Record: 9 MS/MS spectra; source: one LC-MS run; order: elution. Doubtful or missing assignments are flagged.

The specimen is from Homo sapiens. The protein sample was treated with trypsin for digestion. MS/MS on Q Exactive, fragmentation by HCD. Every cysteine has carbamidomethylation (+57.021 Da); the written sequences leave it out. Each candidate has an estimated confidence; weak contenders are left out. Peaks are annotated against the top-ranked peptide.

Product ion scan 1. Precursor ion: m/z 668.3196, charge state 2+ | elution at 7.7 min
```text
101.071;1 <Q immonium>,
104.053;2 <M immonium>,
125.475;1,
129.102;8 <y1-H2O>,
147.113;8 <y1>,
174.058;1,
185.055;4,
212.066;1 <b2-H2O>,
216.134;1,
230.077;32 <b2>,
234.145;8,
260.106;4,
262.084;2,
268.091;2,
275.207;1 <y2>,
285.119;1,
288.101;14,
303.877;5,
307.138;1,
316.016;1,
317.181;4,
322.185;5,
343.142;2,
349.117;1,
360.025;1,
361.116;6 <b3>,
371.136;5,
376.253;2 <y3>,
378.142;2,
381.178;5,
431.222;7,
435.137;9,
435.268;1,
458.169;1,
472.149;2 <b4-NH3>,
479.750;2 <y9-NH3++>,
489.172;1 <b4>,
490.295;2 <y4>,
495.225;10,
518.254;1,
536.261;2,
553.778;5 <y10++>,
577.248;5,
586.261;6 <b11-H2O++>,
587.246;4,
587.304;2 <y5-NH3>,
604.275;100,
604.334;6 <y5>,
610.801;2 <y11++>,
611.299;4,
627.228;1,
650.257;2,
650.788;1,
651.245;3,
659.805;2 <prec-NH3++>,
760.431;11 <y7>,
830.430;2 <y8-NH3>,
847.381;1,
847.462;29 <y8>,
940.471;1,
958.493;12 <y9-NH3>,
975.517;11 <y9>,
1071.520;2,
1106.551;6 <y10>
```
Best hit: N(deam)NMQSGVNNTKK, tentative, 50%; NN(deam)MQSGVNNTKK, tentative, 45%
Too few site-determining ions to place the modification firmly.

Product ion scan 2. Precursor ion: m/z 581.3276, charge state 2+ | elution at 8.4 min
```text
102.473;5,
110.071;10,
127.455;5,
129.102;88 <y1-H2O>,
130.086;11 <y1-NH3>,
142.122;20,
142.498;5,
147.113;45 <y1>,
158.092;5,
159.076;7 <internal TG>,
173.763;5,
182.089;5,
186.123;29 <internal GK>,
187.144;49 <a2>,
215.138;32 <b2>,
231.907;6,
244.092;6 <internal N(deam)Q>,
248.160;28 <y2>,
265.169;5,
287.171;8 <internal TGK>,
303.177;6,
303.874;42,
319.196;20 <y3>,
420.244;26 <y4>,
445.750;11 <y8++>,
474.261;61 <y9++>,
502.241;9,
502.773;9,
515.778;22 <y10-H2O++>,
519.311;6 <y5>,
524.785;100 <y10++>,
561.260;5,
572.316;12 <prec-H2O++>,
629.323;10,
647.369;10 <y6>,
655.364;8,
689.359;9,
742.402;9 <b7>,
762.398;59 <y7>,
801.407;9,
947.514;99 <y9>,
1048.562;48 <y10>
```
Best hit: ITGKN(deam)QVTATK, good, 90%; ITGKNQ(deam)VTATK, speculative, 5%
Too few site-determining ions to place the modification firmly.
Bond coverage: 10 of 10
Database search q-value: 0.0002
Residues the ladder does not order: none

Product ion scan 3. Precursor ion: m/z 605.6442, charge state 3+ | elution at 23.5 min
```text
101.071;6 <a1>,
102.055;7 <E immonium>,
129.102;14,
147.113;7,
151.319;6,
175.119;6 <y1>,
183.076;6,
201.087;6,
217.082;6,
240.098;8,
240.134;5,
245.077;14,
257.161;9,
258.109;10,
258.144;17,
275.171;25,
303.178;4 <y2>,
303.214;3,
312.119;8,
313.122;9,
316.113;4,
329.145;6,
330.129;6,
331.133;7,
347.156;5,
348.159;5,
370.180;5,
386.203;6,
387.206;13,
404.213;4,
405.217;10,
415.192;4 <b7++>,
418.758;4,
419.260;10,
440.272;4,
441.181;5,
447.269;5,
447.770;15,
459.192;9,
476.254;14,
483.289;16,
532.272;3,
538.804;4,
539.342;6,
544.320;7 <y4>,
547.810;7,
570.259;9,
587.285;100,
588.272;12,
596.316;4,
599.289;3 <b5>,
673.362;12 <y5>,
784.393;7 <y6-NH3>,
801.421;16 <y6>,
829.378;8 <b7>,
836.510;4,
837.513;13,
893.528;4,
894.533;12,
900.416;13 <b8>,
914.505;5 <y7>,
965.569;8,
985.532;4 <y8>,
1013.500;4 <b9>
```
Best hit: QRGQETEALQEQLQR at M+1, firm, 99%
Bond coverage: 8 of 14
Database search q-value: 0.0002
Residues the ladder does not order: Q1-E5, T6-E7, Q12-L13

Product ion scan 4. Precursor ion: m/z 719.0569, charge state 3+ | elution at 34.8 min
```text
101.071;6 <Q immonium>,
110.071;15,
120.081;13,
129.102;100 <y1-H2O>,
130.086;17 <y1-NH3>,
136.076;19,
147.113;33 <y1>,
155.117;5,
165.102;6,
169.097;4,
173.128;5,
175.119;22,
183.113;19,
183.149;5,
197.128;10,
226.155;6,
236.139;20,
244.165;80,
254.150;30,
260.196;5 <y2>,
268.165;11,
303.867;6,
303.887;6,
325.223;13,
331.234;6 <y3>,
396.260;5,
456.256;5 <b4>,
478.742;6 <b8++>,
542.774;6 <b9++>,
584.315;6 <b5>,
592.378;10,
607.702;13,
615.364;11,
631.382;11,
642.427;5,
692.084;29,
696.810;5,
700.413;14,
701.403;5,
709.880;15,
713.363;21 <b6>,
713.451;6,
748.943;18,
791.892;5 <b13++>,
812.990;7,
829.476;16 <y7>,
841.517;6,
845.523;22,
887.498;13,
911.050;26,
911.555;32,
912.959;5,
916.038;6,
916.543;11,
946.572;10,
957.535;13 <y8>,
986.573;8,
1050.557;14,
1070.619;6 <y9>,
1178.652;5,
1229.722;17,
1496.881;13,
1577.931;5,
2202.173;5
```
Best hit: ERVAQEKDQLQEQLQALK at M+1, firm, 99%
Bond coverage: 11 of 17
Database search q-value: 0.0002
Residues the ladder does not order: E1-A4, K7-D8, E12-Q13, L14-Q15

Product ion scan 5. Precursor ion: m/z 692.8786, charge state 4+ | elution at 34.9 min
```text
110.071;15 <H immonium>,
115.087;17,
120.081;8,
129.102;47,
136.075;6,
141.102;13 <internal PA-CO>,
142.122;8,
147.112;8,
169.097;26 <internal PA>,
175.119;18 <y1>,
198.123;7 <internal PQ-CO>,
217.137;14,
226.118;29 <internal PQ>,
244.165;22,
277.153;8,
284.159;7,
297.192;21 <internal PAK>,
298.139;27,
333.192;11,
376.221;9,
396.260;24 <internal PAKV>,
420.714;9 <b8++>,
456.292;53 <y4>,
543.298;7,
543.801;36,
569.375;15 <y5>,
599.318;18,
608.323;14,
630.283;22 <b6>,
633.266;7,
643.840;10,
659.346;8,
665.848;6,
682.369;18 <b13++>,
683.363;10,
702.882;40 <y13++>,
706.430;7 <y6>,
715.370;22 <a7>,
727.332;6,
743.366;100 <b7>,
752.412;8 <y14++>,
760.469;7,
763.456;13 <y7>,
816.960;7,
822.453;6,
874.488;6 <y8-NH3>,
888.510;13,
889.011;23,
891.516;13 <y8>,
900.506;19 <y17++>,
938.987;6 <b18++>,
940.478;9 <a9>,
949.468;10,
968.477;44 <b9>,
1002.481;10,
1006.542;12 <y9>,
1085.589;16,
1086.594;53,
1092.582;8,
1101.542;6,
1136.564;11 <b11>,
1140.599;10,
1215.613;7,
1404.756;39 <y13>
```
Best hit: GERDTAIPQPAKVPTTVDQGHIPLAR at M+1, firm, 99%
Bond coverage: 14 of 25
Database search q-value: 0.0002
Residues the ladder does not order: G1-A6, P10-A11, P14-V17, P23-A25

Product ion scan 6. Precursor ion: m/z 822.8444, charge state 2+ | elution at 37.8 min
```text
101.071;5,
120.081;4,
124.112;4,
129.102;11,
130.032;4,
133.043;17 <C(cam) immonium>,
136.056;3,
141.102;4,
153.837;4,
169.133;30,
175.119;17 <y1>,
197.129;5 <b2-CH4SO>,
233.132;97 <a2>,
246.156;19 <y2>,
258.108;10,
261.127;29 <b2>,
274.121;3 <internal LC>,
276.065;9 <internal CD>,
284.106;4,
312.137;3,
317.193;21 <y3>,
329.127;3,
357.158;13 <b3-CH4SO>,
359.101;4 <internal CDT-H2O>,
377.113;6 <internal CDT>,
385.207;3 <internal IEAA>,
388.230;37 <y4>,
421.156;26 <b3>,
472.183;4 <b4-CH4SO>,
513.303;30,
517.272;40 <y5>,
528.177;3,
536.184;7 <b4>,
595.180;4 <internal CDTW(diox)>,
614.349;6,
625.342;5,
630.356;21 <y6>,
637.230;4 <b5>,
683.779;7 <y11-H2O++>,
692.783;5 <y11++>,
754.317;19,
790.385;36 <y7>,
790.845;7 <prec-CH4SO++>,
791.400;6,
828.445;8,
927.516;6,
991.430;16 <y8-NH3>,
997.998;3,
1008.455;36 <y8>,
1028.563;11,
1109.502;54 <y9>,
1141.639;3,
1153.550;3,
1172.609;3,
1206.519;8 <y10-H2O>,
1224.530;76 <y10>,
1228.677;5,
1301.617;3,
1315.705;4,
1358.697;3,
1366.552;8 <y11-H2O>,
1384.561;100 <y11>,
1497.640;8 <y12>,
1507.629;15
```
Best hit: M(ox)LCDTW(diox)CIEAAAR, good, 90%
Bond coverage: 12 of 12
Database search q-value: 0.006
Residues the ladder does not order: none

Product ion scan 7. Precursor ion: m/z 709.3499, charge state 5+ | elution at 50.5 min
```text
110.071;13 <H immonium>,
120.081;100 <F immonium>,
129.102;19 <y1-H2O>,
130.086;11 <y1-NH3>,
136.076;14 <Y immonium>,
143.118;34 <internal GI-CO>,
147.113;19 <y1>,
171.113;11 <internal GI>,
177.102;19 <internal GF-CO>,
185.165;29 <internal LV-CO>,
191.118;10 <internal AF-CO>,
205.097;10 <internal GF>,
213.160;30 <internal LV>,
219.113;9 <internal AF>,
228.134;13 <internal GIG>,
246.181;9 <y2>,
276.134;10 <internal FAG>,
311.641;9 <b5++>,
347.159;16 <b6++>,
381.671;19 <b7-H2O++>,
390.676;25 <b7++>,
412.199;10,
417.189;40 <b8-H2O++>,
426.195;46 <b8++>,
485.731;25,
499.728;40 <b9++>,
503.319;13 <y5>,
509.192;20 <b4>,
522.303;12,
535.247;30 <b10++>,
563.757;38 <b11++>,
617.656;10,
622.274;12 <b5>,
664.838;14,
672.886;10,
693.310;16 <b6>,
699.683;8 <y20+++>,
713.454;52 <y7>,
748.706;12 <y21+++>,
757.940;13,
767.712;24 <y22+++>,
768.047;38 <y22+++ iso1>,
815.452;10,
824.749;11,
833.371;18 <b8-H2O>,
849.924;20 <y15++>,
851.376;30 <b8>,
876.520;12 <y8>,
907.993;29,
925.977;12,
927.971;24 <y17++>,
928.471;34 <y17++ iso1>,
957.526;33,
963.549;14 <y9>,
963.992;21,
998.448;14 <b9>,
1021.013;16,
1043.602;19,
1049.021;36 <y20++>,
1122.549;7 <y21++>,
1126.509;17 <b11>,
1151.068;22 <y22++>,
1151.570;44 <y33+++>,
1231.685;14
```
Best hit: SHM(ox)HLASAFAGIGFGNAGVHLCHGMSYPISGLVK at M+3, good, 95%
Bond coverage: 20 of 33
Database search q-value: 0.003
Residues the ladder does not order: H2-H4, G15-A17, G18-V19, H20-M25, P28-I29, S30-L32

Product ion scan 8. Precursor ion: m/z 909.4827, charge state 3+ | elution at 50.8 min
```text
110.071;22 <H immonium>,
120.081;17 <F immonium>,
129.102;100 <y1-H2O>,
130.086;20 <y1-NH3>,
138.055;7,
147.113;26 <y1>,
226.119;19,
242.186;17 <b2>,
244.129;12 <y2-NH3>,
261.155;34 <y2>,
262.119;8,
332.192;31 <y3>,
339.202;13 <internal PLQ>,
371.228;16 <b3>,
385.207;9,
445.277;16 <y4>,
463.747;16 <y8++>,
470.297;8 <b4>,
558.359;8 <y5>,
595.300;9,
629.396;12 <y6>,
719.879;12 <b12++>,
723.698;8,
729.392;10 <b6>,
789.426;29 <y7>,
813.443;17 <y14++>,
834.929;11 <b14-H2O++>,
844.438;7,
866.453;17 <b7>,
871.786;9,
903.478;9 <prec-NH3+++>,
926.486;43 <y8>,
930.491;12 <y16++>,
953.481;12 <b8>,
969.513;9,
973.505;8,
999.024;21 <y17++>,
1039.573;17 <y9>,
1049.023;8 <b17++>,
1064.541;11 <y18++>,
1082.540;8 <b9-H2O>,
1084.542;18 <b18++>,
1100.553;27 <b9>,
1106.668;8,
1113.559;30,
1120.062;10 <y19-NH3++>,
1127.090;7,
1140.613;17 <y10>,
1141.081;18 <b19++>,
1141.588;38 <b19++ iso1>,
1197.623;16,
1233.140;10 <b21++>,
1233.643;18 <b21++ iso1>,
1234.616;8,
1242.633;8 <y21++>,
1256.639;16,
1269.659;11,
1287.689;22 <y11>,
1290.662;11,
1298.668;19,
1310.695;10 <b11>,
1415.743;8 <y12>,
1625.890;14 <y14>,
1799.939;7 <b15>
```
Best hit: LKEVQMHSFPLQFTLHCALLANK at M+1, firm, 99%
Bond coverage: 20 of 22
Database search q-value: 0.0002
Residues the ladder does not order: L1-K2, P10-L11

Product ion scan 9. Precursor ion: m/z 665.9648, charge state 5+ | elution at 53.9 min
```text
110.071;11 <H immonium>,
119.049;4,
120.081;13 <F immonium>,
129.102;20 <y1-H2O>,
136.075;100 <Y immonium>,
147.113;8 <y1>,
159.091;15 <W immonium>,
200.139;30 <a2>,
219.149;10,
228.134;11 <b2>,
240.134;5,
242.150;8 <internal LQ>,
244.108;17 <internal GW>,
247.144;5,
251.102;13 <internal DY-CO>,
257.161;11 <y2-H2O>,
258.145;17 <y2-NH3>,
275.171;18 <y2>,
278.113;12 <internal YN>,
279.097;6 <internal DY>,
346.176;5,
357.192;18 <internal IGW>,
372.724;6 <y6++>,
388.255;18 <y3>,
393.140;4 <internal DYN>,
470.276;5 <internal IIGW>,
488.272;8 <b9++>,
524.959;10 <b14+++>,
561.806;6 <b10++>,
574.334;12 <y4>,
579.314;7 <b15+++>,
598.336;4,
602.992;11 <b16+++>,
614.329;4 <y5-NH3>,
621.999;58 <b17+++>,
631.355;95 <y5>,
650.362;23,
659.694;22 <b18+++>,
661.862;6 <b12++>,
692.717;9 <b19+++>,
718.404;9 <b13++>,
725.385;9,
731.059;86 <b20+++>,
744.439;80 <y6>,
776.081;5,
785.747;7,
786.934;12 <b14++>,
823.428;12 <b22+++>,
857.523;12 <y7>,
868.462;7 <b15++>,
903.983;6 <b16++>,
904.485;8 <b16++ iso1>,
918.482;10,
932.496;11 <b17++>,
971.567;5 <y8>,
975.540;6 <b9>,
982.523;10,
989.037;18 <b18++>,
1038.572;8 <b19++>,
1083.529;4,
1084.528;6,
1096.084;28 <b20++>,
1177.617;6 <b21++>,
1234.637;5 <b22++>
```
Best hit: NIKGKPEAHFSLIHYAGIVDYNIIGWLQK at M+1, firm, 99%
Bond coverage: 20 of 28
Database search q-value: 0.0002
Residues the ladder does not order: N1-I2, K3-H9, S11-L12